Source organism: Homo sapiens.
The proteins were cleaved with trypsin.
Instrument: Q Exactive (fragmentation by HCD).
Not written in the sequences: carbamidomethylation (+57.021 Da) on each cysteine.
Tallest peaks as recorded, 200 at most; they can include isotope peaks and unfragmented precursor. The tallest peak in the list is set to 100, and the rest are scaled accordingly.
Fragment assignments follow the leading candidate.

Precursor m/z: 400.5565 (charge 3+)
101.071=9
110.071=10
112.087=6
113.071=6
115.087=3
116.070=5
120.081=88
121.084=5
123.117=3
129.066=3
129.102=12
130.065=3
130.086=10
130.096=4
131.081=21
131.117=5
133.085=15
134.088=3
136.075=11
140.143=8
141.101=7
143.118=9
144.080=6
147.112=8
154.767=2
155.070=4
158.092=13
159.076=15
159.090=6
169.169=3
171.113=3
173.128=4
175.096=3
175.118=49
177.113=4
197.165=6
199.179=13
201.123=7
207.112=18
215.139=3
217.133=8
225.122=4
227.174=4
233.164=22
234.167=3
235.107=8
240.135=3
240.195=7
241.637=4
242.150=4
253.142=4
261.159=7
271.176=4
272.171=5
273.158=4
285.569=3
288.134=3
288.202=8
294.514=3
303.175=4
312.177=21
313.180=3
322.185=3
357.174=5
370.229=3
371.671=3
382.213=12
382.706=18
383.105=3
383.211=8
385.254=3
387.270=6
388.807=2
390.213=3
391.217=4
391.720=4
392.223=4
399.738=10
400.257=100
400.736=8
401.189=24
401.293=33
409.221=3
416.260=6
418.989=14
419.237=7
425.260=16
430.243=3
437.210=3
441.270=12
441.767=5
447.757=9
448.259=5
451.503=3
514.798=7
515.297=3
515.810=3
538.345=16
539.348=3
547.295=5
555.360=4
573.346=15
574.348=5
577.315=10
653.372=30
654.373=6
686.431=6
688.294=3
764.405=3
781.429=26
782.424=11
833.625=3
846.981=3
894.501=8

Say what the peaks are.
y1 175.118 | y2 312.177 | y3 425.260 | y4 538.345 | y5 653.372 | y6 781.429 | y6++ 391.217 | y7++ 447.757 | b2 159.076 | y1-NH3 158.092 | y4-NH3++ 261.159 | y6-NH3 764.405 | y6-H2O++ 382.213 | y6-NH3++ 382.706 | b3-H2O 288.134 | a2 131.081 | internal-LI-CO 199.179 | internal-SF-CO 207.112 | internal-LI 227.174 | internal-SF 235.107 | internal-LQ 242.150 | internal-LQD 357.174 | imm. Q 101.071 | imm. H 110.071 | imm. R-NH3 112.087 | imm. F 120.081 | imm. F iso1 121.084 | y2 iso1 313.180 | y6-NH3++ iso1 383.211 | y6++ iso1 391.720 | y7++ iso1 448.259 | y4 iso1 539.348 | y5 iso1 654.373

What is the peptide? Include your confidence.
ASFLQDLIHR - very high

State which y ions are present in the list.
y1, y2, y3, y4, y5, y6 and y7.